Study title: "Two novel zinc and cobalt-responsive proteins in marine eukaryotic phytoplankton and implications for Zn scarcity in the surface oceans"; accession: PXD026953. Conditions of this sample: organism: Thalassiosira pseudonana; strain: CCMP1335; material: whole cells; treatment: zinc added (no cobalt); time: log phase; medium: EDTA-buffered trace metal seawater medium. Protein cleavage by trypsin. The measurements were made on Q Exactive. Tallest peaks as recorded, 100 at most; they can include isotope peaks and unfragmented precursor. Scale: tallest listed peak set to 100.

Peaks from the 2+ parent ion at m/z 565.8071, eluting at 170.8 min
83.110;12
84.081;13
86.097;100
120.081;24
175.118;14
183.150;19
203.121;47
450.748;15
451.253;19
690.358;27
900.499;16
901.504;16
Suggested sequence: VMPLAEMLAR
Confidence in the match: probable, 90%
Also possible: none found
Calculated mass: 1129.5988 Da
Bond coverage: 3 of 9
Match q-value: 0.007
Protein: Uncharacterized protein (THAPSDRAFT_36107, B8C8S2)
Ion assignments:
imm. L/I 86.097
y1 175.118
a2 203.121
y8^2+ 450.748
y6 690.358
y8 900.499
y8 isotope 901.504